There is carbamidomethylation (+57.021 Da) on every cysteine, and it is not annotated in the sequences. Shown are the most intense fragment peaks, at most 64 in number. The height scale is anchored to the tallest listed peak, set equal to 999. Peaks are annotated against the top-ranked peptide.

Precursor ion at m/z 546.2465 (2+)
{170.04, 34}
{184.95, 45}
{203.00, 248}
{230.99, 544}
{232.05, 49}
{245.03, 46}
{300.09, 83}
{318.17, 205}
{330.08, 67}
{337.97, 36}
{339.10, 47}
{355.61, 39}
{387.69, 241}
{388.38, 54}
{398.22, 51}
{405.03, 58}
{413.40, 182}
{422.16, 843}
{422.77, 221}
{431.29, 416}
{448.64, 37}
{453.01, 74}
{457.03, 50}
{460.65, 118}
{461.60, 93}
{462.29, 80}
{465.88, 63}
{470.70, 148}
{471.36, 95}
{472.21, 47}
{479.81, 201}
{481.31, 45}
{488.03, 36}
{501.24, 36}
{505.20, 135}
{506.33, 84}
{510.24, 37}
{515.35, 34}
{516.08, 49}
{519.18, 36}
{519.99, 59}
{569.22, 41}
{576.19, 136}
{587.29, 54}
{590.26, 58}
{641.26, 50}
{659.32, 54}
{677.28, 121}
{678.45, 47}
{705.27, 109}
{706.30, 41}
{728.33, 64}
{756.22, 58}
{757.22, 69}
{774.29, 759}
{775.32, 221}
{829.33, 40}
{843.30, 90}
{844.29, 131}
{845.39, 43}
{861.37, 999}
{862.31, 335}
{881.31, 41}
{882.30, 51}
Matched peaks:
- y4, 505.20
- y5 +A, 576.19
- y6 +T, 677.28
- y6²⁺, 339.10
- y7 +P, 774.29
- y7²⁺, 387.69
- y8 +S, 861.37
- y8²⁺, 431.29
- b2 +TE, 230.99
- b3 +S, 318.17
- b6 +PTA, 587.29
- b8 +KN, 829.33
- b9²⁺ +E, 479.81
- y2-H2O, 245.03
- y6-H2O, 659.32
- y8-H2O, 843.30
- y8-NH3, 844.29
- y8-H2O²⁺, 422.16
- b3-H2O, 300.09
- b6-H2O, 569.22
- a2, 203.00
- y6 13C, 678.45
- y7 13C, 775.32
- y8-NH3 13C, 845.39
- y8 13C, 862.31
Peptide call: TESPTAKNED (high, 99%)
Modified residues: none
Calculated monoisotopic mass: 1090.4778 Da
Precursor mass error: +0.5 ppm
Share of listed intensity explained: 70%
Cleavages seen: 7 of 9
Protein match: Calnexin homolog (cal1, P36581)
Location: 551-560
Taxon: Schizosaccharomyces pombe
Precursor neutral mass: 1090.478 Da

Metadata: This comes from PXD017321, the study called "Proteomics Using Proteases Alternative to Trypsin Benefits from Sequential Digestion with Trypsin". The sample is from Schizosaccharomyces pombe OY26. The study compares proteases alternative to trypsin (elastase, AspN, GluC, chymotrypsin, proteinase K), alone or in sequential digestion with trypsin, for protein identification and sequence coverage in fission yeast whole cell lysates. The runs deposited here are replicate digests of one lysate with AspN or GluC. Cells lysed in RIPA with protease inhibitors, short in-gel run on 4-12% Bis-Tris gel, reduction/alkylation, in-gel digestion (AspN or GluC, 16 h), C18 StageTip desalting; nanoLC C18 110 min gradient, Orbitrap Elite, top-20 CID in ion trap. For digestion, Glu-C was used. Instrument: LTQ Orbitrap Elite, CID. Fragment m/z values are accurate only to about 0.5.